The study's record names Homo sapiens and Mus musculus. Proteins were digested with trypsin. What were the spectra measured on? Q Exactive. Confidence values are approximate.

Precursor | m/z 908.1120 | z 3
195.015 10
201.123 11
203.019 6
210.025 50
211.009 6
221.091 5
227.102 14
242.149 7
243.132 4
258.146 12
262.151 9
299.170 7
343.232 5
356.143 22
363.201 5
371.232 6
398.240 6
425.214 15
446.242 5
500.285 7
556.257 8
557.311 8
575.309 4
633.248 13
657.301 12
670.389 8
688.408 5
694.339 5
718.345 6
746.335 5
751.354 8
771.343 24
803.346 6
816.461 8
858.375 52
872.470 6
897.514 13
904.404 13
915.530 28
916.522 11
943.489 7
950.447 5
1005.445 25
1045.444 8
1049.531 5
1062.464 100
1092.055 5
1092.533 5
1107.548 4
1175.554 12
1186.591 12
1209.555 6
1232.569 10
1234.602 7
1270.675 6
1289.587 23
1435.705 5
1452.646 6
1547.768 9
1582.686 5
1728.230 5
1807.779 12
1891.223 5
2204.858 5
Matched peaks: 262.151 y2 +SR, 425.214 y3 +Y, 556.257 y4 +M, 657.301 y5 +T, 771.343 y6 +N, 858.375 y7 +S, 1005.445 y8 +F, 1062.464 y9 +G, 1175.554 y10 +L, 1232.569 y11 +G, 1289.587 y12 +G, 1452.646 y13 +Y, 1807.779 y16 +PEE, 904.404 y16^2, 201.123 b2 +SL, 258.146 b3 +G, 371.232 b4 +L, 575.309 b6 +FG, 688.408 b7 +L, 816.461 b8 +Q, 915.530 b9 +V, 1270.675 b12 +PEE, 1547.768 b15 +YGG, 1045.444 y9-NH3, 500.285 b5-H2O, 557.311 b6-H2O, 670.389 b7-H2O, 897.514 b9-H2O, 343.232 a4, 221.091 int. YG, 227.102 int. PE, 242.149 int. LQ, 299.170 int. GLQ, 356.143 int. PEE, 398.240 int. GLQV, 446.242 int. FGLQ, 633.248 int. PEEYGG
Interpretation: SLGLFGLQVPEEYGGLGFSNTMYSR (prob. 99%)
Modifications: none
Calculated mass: 2721.3109 Da
Precursor mass error: +1.2 ppm
Share of listed intensity explained: 72%
Bond coverage: 19 of 24
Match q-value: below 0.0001
Species: Homo sapiens
Stretches of unproven order: S1-L2, F5-G6, P10-E12, S24-R25